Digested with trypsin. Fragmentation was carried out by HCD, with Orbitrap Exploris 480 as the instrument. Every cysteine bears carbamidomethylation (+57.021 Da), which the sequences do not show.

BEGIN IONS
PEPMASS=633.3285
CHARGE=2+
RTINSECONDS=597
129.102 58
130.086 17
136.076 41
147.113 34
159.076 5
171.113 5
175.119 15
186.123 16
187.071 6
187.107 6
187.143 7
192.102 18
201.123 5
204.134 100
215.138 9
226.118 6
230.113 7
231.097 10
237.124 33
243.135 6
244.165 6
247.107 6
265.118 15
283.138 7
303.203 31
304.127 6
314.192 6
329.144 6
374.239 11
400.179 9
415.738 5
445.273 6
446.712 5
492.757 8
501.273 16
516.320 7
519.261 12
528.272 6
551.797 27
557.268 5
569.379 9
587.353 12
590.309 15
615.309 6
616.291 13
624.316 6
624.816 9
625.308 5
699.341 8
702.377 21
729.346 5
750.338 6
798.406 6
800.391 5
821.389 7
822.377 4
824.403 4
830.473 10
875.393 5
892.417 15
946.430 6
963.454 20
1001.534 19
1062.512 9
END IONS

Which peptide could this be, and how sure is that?
YTGNKDAAAAVGK
Estimated confidence: 99%

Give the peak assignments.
{"147.113": "y1", "204.134": "y2", "303.203": "y3", "374.239": "y4", "445.273": "y5", "516.320": "y6", "587.353": "y7", "702.377": "y8", "830.473": "y9", "415.738": "y9^2", "1001.534": "y11", "501.273": "y11^2", "551.797": "y12^2", "265.118": "b2", "750.338": "b7", "892.417": "b9", "446.712": "b9^2", "963.454": "b10", "1062.512": "b11", "129.102": "y1-H2O", "130.086": "y1-NH3", "186.123": "y2-H2O", "187.107": "y2-NH3", "492.757": "y11-NH3^2", "247.107": "b2-H2O", "304.127": "b3-H2O", "875.393": "b9-NH3", "946.430": "b10-NH3", "237.124": "a2", "624.316": "p-H2O^2", "624.816": "p-NH3^2", "159.076": "int. TG", "171.113": "int. AV", "187.071": "int. DA", "329.144": "int. DAAA", "136.076": "immonium Y"}

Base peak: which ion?
The ion at m/z 204.134 is y2, corresponding to the last 2 residues (GK), charge 1+.

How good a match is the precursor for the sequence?
Computed m/z 633.3279, giving +1.0 ppm error.

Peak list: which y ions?
y1, y2, y3, y4, y5, y6, y7, y8, y9, y11 and y12.

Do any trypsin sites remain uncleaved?
Yes; the enzyme missed 1, after K5.